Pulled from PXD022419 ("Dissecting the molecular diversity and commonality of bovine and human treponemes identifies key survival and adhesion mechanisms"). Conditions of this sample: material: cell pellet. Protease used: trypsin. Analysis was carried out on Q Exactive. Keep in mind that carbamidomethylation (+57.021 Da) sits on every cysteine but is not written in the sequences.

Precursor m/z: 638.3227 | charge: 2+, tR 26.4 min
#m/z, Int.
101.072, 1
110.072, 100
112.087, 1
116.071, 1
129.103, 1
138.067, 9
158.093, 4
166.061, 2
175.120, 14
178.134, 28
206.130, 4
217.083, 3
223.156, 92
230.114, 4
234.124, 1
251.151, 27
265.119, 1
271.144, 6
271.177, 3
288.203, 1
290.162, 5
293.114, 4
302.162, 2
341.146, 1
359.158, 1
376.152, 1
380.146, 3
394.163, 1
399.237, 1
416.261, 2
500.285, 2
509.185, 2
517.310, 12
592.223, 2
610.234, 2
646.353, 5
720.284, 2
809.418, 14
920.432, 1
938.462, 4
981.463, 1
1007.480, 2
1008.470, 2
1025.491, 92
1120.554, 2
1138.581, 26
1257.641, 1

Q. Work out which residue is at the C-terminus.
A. Arginine, symbol R.

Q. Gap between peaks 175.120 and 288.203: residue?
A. Observed difference: 113.083. Matching residue: leucine or isoleucine (L/I). Residue mass: 113.084.

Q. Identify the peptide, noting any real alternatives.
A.
  HISEYETQIR: confident

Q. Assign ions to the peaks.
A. 110.072 is imm(H), 223.156 is a2, 1025.491 is y8, 251.151 is b2, 1138.581 is y9, 175.120 is y1, 809.418 is y6, 517.310 is y4, 646.353 is y5, 938.462 is y7, 158.093 is y1-NH3, 293.114 is internal EY, 230.114 is internal TQ, 217.083 is internal SE, 271.177 is y2-NH3, 380.146 is internal SEY, 500.285 is y4-NH3, 1008.470 is y8-NH3, 1007.480 is y8-H2O, 1120.554 is y9-H2O, 416.261 is y3, 288.203 is y2, 376.152 is internal YET-H2O, 341.146 is internal ETQ-H2O, 399.237 is y3-NH3, 265.119 is internal EY-CO, 112.087 is imm(R-NH3), 359.158 is internal ETQ, 101.072 is imm(Q), 394.163 is internal YET